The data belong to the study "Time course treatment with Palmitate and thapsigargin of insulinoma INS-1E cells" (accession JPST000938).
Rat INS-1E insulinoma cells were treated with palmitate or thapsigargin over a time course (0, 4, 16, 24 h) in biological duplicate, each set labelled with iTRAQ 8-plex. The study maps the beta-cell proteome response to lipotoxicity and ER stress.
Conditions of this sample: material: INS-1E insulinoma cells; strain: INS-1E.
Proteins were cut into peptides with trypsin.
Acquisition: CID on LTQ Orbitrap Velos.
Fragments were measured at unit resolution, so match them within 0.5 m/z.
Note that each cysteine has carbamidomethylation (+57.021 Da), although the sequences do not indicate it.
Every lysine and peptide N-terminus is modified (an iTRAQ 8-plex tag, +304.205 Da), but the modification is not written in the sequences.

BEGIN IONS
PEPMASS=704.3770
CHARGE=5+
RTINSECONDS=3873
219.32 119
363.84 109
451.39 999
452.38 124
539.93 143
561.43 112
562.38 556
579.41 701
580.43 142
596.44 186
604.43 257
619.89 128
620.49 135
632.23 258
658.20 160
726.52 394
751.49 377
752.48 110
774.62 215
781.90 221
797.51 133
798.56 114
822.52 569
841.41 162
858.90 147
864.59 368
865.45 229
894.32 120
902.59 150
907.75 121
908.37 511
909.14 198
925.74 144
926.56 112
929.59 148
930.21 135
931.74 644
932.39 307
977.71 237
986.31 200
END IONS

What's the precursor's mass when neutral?
3516.849 Da [(m/z − 1.00728) × 5].

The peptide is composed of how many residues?
Number of residues: 22.

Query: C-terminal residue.
Lysine [K].

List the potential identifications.
  VEAFLITM[Oxidation]EKAIEDM[Oxidation]TEEAFQK, 0.99

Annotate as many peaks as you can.
451.39: y1, 579.41: y2, 562.38: y2-NH3, 726.52: y3, 751.49: b4, 864.59: b5, 604.43: b3, 977.71: b6, 865.45: b5 iso1, 774.62: y10(2+), 986.31: b12(2+), 929.59: b11(2+), 580.43: y2 iso1, 797.51: y4, 452.38: y1 iso1, 894.32: b10(2+), 561.43: y2-H2O, 926.56: y5, 752.48: b4 iso1, 363.84: y3(2+)

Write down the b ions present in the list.
b3, b4, b5, b6, b10, b11 and b12.